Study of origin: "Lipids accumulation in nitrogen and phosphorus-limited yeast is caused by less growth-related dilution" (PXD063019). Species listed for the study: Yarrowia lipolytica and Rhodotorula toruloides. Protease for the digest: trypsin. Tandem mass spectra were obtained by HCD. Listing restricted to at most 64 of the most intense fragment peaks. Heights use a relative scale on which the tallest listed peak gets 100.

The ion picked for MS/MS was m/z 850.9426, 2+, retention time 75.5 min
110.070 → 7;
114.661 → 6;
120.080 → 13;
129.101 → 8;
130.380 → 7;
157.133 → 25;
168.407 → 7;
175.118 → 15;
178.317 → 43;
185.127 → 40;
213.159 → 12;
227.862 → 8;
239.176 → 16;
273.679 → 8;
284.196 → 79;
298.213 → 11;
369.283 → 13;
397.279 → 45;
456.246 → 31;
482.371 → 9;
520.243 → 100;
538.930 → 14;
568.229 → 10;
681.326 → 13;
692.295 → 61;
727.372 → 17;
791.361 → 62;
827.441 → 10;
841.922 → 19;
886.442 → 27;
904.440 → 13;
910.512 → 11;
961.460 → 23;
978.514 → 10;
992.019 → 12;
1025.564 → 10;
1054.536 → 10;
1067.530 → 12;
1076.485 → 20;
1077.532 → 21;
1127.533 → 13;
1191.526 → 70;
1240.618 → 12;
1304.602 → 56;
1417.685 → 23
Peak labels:
129.10,y1-18
157.13,a2
185.13,b2
213.16,internal LV
284.20,b3
369.28,a4
397.28,b4
456.25,y4-64
520.24,y4
692.30,y6
791.36,y7
841.92,parent-18(2+)
886.44,y8-18
904.44,y8
910.51,b9
961.46,y9
1076.49,y10
1191.53,y11
1304.60,y12
1417.69,y13
Sequences that fit:
  ALVLLDDGIVGDPM[Oxidation]EK, 0.95
Elemental formula: C74H125N17O26S
Precursor mass error: +0.2 ppm
Share of listed intensity explained: 70%
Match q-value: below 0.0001
Peptide ends: one end was not made by the enzyme